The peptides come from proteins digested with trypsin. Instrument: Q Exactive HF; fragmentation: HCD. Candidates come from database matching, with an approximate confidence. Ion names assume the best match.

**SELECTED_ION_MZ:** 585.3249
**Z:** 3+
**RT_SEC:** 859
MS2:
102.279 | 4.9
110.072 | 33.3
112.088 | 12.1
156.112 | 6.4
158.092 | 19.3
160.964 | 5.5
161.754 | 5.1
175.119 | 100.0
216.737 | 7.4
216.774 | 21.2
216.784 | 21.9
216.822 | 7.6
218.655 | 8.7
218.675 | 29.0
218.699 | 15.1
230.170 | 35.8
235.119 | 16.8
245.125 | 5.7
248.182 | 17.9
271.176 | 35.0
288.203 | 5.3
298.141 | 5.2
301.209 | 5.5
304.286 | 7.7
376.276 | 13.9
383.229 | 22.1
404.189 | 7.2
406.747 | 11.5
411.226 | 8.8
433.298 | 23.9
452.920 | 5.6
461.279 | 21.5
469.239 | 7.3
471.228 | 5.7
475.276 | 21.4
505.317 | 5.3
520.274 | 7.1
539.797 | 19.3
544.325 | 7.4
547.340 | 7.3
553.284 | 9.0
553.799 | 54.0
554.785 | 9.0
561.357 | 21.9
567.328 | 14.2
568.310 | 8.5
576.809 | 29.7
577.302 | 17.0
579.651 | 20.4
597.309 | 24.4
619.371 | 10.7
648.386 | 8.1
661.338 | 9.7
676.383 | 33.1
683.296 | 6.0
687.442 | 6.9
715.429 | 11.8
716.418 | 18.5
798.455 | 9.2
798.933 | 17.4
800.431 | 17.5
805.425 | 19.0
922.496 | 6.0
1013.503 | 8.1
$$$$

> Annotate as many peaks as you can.
m/z 376.276: y1 +K(tmt)
m/z 433.298: y2 +G
m/z 561.357: y3 +Q
m/z 676.383: y4 +D
m/z 805.425: y5 +E
m/z 520.274: y7++ +PH
m/z 576.809: y8++ +L
m/z 715.429: b4
m/z 406.747: b5++ +P
m/z 475.276: b6++ +H
m/z 539.797: b7++ +E
m/z 597.309: b8++ +D
m/z 661.338: b9++ +Q
m/z 544.325: y3-NH3
m/z 579.651: precursor-NH3+++
m/z 110.072: imm. H
m/z 112.088: imm. R-NH3
m/z 230.170: intact tag

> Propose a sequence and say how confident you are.
(tmt)-RDTLPHEDQGK(tmt)
Assignment confidence: 99%

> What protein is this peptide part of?
Serine protease inhibitor A3K (Serpina3k, P05545), residues 26 to 36; number of other genes with the same peptide: 1.

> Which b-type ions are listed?
b4, b5, b6, b7, b8 and b9.